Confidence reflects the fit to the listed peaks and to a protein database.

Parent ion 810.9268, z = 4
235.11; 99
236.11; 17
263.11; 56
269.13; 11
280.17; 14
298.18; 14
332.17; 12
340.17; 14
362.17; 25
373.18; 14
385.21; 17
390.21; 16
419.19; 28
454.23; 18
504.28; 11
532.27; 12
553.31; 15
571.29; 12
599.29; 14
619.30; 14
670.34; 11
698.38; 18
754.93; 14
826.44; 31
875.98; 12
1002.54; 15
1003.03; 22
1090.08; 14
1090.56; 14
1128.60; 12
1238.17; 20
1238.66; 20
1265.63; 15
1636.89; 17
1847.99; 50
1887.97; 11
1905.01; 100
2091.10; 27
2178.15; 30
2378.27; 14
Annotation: 390.21 y3+ +TNR | 826.44 y7+ | 698.38 y11++ | 754.93 y12++ +I | 1636.89 y14+ +GA | 875.98 y15++ +N | 1847.99 y16+ +P | 1905.01 y17+ +G | 1002.54 y18++ +V | 2091.10 y19+ +S | 2178.15 y20+ +S | 2378.27 y22+ +SI | 1238.17 y23++ +P | 263.11 b2+ +DF | 362.17 b3+ +V | 419.19 b4+ +G | 532.27 b5+ +L | 619.30 b6+ +S | 373.18 y3-NH3+ | 1265.63 y10-NH3+ | 1887.97 y17-NH3+ | 235.11 a2+ | 269.13 int GPN | 298.18 int PSI | 385.21 int PSIS | 1003.03 y18++ isotope
Putative peptide: DFVGLSFPSISSVGPNGAIIHYRPLPETNR
Confidence: high
Could also be: n/a
PTMs: none
Calculated monoisotopic mass: 3239.6727 Da
Matched intensity: 78%
Cleavages seen: 18 of 29
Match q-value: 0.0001

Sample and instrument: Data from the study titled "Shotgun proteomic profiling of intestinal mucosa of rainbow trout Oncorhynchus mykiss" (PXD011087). The sample analysed here came from Oncorhynchus mykiss. Rainbow trout were bath-exposed to Yersinia ruckeri biotype 1 (CSF007-82) or biotype 2 (A7959-11), or mock-exposed to sterile broth, and the posterior intestinal mucosa was sampled to profile proteome changes. Pools of three fish form three biological replicates per group; these runs are the information-dependent acquisition runs at 3 days post exposure. Proteins were cut into peptides with trypsin. Acquired on TripleTOF 5600.